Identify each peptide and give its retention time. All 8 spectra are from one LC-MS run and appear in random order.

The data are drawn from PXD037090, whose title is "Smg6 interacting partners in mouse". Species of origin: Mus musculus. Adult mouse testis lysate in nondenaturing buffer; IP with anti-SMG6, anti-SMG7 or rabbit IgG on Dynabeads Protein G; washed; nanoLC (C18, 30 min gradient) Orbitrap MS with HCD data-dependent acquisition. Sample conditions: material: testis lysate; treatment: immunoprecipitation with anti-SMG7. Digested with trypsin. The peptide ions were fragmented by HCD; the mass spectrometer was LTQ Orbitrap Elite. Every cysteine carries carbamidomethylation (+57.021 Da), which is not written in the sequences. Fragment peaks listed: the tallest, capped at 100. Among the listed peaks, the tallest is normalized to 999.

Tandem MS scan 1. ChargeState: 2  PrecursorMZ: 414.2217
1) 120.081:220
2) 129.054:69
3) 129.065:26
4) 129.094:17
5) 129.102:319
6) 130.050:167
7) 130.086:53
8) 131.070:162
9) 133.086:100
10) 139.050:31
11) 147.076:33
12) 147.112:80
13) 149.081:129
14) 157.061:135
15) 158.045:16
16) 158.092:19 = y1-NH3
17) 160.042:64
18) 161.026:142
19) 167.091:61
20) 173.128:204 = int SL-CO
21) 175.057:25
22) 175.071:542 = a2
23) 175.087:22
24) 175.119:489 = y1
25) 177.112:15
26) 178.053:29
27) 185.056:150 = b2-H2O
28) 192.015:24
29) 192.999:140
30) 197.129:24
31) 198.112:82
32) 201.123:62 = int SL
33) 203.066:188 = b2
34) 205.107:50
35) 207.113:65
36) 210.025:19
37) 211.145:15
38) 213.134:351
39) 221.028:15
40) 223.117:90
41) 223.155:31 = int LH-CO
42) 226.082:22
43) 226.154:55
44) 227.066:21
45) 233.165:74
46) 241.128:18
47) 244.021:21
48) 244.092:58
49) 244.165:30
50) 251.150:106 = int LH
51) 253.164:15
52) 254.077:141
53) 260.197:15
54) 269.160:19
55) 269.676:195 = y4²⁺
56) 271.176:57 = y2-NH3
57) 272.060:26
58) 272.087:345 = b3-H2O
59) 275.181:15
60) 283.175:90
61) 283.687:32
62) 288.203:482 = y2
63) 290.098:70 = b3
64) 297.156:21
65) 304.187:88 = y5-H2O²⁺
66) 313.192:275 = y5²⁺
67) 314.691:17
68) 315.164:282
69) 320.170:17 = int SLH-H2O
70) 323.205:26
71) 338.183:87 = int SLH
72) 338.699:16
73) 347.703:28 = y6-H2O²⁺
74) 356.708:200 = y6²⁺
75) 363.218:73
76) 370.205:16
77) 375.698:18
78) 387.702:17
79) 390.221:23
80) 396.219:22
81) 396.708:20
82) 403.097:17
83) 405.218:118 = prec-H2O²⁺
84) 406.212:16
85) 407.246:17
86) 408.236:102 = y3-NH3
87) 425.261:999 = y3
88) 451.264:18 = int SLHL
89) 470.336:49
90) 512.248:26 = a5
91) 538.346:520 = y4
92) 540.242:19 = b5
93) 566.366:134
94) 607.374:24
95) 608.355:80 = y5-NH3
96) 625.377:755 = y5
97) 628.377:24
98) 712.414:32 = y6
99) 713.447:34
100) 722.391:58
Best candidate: DSSLHLR [0.99]
Elution time: 10.0 minutes

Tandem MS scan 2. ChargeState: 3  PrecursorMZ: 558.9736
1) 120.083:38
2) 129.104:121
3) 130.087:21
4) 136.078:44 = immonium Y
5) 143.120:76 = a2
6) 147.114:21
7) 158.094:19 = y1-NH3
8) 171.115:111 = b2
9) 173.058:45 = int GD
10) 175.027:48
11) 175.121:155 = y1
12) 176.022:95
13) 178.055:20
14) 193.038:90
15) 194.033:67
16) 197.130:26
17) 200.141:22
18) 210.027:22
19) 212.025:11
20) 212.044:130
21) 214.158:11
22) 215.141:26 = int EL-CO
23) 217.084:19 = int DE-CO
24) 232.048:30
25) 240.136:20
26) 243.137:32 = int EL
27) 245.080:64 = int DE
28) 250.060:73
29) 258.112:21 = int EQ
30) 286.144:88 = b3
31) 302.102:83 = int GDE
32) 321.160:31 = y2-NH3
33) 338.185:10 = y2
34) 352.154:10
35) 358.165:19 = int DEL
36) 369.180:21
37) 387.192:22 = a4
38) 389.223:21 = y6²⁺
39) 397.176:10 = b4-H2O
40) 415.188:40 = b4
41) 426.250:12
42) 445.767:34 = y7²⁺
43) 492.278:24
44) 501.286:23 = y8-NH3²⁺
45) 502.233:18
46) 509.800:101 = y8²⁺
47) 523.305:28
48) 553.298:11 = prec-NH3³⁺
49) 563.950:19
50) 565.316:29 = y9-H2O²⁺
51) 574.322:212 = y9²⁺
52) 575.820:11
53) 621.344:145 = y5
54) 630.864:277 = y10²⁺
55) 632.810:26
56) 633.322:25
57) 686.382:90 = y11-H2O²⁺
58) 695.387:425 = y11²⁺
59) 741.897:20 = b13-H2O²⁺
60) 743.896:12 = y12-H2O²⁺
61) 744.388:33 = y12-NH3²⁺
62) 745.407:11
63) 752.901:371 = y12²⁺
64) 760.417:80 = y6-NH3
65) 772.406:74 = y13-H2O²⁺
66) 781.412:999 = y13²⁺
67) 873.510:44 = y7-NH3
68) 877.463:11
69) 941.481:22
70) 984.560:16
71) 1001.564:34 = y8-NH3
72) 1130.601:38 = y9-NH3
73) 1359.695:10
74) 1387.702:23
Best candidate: LGDELEQIRPSVYR [0.90]
Elution time: 19.1 minutes

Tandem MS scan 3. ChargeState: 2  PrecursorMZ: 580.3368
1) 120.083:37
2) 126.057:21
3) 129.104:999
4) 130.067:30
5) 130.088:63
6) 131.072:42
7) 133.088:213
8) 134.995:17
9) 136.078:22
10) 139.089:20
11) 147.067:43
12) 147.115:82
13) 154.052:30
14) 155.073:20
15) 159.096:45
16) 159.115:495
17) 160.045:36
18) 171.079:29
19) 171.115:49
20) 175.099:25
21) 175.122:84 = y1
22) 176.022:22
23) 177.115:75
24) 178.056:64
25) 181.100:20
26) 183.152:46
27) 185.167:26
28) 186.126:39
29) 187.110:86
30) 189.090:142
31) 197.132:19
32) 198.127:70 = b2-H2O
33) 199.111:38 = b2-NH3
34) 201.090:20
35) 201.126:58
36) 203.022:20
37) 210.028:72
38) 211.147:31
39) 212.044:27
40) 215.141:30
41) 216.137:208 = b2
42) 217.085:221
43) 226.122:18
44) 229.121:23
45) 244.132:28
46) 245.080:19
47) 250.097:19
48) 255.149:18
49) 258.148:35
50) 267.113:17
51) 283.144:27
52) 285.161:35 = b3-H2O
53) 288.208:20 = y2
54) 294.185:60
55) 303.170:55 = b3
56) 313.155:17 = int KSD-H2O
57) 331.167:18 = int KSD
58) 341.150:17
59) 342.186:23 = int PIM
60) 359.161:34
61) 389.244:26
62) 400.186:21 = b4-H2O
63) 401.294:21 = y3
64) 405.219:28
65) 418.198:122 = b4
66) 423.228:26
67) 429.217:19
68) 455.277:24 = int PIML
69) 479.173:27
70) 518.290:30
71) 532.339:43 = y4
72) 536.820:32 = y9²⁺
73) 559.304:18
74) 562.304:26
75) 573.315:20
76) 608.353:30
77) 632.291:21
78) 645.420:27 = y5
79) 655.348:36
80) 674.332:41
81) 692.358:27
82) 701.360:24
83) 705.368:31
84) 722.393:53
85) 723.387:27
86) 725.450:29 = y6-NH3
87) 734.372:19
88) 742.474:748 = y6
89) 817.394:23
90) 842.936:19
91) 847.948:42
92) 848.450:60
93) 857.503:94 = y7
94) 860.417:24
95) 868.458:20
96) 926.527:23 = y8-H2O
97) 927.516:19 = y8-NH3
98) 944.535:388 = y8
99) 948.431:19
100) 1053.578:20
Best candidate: SKSDPIMLLR [0.90]
Elution time: 19.3 minutes

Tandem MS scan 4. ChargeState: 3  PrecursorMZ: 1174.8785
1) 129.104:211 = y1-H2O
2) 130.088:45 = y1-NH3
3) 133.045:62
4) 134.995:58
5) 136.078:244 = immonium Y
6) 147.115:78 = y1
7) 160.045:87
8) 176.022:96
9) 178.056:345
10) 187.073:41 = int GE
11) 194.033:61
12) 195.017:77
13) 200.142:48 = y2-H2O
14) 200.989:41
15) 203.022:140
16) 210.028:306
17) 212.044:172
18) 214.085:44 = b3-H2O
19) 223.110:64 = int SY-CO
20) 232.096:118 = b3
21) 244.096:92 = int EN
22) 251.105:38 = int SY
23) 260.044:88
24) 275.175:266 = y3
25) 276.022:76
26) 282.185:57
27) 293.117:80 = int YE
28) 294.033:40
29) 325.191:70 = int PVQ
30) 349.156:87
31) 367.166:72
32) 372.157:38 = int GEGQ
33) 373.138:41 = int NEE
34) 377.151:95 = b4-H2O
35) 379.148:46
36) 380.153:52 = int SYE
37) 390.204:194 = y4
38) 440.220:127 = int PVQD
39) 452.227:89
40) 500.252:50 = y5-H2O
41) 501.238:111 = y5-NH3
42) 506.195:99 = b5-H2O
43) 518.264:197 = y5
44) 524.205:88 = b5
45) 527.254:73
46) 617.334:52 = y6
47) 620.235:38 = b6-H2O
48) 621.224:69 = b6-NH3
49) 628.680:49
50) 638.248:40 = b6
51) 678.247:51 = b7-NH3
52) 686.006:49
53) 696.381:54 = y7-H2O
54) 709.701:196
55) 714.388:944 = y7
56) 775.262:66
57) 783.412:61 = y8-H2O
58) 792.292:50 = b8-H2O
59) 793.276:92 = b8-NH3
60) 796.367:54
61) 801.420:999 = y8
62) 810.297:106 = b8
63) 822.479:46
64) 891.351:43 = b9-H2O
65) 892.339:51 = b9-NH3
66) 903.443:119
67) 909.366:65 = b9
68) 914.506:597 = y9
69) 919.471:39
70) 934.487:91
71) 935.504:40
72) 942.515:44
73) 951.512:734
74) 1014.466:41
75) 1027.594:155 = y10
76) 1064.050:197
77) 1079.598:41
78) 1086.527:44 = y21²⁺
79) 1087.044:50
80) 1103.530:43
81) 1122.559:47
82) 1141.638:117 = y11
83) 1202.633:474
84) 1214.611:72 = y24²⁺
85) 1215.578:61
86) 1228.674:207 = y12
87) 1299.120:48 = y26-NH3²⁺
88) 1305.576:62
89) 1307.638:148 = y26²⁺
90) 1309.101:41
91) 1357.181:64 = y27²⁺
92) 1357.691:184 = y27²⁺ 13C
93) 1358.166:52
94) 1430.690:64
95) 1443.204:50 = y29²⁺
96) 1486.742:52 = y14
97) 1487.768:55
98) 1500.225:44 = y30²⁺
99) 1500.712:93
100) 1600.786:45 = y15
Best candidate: SGSYENGDVGEGQAKGGEEANEESNLLSPVQDGAK [0.90]
Elution time: 18.0 minutes

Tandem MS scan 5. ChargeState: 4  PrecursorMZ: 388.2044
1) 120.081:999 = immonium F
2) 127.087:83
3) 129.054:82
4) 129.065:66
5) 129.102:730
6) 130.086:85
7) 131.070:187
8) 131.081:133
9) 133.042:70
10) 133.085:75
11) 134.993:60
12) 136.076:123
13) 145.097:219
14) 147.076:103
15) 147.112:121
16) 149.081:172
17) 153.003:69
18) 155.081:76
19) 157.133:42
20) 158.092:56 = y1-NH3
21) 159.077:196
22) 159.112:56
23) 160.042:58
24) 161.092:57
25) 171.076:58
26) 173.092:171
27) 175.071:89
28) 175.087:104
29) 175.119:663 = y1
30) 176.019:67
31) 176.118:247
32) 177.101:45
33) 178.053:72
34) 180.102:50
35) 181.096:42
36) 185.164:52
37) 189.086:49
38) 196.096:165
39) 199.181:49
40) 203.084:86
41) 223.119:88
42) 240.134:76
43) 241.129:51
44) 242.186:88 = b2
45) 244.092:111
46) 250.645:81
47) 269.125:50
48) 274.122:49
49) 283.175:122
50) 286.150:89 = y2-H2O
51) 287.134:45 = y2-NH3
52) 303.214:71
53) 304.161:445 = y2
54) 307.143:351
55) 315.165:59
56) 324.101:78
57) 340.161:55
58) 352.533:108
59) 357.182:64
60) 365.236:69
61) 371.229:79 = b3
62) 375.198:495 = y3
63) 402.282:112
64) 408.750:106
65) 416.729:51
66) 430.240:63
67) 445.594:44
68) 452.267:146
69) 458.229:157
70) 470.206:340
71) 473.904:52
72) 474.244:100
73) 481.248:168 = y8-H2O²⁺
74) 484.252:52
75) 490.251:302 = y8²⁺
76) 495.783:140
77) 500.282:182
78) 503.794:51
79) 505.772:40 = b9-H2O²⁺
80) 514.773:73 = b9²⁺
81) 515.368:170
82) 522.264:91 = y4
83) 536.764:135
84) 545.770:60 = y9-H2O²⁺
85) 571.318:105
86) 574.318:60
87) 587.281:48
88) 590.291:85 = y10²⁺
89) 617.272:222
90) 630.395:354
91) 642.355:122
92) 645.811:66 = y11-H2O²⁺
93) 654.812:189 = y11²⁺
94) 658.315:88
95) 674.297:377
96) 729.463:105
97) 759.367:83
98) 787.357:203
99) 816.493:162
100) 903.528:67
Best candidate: LKEAETRAEFAER [0.99]
Probably co-isolated: MAAPIDR, 2+, precursor 387.20. Ions: b2 = 203.084, b3 = 274.122, y4 = 500.282, y5 = 571.318, y6 = 642.355
Elution time: 9.9 minutes

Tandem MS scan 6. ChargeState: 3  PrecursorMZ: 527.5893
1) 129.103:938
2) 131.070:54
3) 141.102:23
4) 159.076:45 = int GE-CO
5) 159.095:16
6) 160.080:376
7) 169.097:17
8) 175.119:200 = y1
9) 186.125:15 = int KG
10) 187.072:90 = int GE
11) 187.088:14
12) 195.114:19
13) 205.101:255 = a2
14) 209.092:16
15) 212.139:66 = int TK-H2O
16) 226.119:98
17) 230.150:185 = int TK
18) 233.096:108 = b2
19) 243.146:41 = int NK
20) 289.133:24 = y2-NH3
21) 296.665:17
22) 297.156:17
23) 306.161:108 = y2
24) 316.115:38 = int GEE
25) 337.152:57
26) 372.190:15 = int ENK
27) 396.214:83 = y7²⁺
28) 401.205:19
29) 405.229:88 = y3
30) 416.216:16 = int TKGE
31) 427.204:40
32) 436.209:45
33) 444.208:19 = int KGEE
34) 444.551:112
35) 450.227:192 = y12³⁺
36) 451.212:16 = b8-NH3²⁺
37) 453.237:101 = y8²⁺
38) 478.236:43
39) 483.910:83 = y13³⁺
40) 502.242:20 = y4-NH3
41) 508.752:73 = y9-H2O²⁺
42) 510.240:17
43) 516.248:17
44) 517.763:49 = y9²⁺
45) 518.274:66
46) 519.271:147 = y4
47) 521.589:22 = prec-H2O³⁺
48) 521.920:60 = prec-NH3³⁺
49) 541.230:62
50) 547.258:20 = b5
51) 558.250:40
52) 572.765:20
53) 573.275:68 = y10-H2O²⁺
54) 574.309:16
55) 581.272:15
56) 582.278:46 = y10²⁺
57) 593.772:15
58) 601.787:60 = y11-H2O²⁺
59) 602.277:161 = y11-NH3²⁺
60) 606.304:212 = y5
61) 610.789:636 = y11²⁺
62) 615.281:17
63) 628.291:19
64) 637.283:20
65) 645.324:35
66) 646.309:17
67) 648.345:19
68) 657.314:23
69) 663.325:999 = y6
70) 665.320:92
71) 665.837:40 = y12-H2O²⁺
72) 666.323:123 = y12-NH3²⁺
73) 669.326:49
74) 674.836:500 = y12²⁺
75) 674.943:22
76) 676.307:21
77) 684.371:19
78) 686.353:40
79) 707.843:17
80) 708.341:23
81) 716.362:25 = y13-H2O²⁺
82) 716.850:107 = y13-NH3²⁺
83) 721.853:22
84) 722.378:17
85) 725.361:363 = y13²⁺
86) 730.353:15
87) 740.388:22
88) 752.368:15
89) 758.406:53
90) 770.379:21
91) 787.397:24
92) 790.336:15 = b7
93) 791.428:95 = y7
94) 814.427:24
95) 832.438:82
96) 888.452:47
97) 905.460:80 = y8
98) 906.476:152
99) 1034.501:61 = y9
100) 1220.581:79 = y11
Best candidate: MTKGEENKGSNVMR [0.99]
Elution time: 6.5 minutes

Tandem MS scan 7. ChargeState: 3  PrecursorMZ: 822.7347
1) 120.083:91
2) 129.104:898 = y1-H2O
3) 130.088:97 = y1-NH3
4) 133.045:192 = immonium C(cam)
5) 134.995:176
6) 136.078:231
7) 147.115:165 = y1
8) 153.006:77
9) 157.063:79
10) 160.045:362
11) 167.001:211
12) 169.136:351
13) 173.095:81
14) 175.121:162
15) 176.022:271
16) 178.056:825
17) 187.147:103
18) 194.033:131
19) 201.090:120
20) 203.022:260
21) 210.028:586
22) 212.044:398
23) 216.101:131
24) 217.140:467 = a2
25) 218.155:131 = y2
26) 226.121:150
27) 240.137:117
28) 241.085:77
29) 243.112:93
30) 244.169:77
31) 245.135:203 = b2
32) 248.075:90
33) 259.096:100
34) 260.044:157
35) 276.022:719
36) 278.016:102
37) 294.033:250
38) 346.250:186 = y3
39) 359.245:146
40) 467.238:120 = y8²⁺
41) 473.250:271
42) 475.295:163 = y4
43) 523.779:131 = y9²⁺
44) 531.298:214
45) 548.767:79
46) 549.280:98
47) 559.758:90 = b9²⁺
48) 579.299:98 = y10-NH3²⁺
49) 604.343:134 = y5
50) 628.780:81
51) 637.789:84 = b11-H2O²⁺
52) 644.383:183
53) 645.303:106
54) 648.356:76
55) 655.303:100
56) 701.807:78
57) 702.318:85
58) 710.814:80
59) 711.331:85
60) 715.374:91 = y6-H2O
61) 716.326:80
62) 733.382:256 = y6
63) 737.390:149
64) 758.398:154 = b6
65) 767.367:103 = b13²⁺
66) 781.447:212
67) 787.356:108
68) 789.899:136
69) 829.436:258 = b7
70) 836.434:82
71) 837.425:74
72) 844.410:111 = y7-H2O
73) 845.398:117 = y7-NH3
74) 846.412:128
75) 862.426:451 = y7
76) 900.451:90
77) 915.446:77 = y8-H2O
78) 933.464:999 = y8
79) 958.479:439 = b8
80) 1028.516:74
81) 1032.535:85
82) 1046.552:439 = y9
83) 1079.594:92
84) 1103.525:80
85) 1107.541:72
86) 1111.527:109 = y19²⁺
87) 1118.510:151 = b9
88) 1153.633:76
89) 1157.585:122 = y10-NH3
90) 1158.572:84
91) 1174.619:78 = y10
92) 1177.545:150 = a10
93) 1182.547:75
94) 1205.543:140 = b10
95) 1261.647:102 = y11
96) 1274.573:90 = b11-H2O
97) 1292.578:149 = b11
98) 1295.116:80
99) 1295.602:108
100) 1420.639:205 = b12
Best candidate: LMEDRIAECSSQLAEEEEKAK [0.90]
Elution time: 18.9 minutes

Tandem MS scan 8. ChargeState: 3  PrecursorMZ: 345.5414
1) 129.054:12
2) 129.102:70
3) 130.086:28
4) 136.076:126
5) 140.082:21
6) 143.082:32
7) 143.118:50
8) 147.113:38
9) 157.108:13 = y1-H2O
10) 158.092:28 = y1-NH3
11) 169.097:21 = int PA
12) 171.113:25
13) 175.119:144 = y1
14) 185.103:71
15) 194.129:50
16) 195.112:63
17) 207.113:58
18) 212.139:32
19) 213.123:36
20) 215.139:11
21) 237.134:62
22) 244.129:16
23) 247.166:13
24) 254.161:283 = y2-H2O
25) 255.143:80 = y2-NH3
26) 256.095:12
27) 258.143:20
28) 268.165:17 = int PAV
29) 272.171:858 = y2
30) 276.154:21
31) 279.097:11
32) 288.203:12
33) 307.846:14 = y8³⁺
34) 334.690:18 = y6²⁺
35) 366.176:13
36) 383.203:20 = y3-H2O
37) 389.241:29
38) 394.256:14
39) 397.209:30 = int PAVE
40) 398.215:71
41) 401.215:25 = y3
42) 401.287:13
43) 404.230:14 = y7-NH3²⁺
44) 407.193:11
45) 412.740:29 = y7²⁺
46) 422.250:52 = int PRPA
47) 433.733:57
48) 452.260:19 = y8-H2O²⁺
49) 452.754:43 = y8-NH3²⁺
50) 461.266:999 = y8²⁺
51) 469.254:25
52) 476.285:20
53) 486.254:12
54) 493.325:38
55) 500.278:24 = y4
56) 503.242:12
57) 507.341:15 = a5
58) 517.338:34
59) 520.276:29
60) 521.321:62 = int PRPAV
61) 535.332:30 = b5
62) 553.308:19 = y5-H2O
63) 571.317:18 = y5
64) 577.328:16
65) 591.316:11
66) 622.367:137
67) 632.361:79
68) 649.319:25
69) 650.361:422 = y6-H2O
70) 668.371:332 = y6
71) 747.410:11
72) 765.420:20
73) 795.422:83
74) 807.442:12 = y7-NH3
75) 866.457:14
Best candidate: IPRPAVEPR [0.99]
Probably co-isolated: VAAYDKLEK, 3+, precursor 346.19. Ions: y1 = 147.113, b2 = 171.113, y2 = 276.154, y3 = 389.241, y5 = 632.361, y6 = 795.422, y7 = 866.457
Elution time: 10.2 minutes